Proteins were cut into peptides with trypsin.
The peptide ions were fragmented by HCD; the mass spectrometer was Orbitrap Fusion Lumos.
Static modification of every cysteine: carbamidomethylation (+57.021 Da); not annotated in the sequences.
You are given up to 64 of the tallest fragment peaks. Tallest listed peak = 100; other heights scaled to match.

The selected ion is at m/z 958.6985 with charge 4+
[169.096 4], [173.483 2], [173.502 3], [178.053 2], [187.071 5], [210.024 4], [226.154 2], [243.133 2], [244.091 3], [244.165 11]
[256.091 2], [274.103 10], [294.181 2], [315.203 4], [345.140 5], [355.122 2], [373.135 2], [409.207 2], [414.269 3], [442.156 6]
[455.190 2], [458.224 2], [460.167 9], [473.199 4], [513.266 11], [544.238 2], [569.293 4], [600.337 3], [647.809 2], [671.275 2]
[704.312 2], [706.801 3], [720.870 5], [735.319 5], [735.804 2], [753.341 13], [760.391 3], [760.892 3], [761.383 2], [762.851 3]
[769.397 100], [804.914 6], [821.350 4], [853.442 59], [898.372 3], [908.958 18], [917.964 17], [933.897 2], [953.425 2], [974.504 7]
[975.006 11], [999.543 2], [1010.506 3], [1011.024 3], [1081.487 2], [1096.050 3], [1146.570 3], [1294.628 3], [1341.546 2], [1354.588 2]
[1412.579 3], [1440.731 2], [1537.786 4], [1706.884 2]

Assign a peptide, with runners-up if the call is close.
GEGESPPVN[Deamidated]GTDEAAGATGDAIEPAPPSQEAEAKGEVAPK
Estimated probability: 0.85
Other candidates: something unlisted (0.15)

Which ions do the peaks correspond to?
769.397 y_15++ | 853.442 y_17++ | 908.958 y_18-H2O++ | 917.964 y_18++ | 753.341 b_8+ | 513.266 y_15+++ | 244.165 y_2+ | 975.006 y_19++ isotope | 274.103 int. GES | 460.167 b_5+ | 974.504 y_19++ | 804.914 y_16++ | 442.156 b_5-H2O+ | 720.870 y_14++ | 345.140 a_4+ | 187.071 b_2+ | 1537.786 y_15+ | 169.096 int. PA | 569.293 y_17+++ | 315.203 y_3+ | 1096.050 y_22++ | 414.269 y_4+ | 244.091 b_3+ | 600.337 y_6+ | 760.892 y_15-H2O++ isotope | 1146.570 y_23++ | 1412.579 b_15+ | 760.391 y_15-H2O++ | 243.133 int. IE | 373.135 b_4+ | 409.207 int. PPVN[Deamidated] | 294.181 int. PPV | 1341.546 b_14+ | 1440.731 y_14+ | 999.543 y_10+ | 355.122 b_4-H2O+ | 226.154 y_2-H2O+ | 256.091 int. GES-H2O

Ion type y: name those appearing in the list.
y2, y3, y4, y6, y10, y14, y15, y16, y17, y18, y19, y22 and y23.

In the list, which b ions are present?
b2, b3, b4, b5, b8, b14 and b15.